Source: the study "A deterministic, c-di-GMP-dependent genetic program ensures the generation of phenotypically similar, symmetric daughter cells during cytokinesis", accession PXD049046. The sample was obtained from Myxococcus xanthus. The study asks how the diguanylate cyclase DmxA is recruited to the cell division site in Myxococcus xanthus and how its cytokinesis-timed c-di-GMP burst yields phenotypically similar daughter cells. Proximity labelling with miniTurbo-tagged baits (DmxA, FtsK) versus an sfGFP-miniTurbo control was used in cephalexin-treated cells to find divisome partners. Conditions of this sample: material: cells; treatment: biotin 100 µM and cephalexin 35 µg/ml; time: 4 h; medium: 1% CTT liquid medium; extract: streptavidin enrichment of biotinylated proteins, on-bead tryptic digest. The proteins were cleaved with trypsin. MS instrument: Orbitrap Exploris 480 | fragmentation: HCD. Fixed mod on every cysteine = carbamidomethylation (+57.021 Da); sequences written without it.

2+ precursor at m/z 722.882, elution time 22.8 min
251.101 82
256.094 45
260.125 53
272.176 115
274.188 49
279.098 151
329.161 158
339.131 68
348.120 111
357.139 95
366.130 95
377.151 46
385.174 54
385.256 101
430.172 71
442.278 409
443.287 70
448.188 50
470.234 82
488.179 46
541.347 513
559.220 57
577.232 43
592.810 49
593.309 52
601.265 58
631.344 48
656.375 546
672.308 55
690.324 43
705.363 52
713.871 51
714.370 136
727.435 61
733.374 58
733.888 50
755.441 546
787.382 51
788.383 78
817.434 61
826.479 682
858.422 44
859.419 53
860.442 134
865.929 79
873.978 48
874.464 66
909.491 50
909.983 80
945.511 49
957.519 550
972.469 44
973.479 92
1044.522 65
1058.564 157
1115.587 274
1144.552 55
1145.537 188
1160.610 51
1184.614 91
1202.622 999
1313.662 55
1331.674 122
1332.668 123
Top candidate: IESGTMAVDVGPLR (highly likely, 90%)
Calculated mass: 1443.7392 Da | Share of listed intensity explained: 64% | Bonds covered: 11 of 13 | Measured neutral mass: 1443.749 Da
Annotated peaks: 385.256 = y3; 442.278 = y4; 541.347 = y5; 656.375 = y6; 755.441 = y7; 826.479 = y8; 957.519 = y9; 1058.564 = y10; 1115.587 = y11; 1202.622 = y12; 1331.674 = y13; 1184.614 = y12-H2O; 592.810 = y12-H2O²⁺; 1313.662 = y13-H2O; 601.265 = b6-H2O; 672.308 = b7-H2O; 713.871 = p-H2O²⁺; 714.370 = p-NH3²⁺; 377.151 = int SGTM; 593.309 = y12-H2O²⁺ iso1; 1332.668 = y13 iso1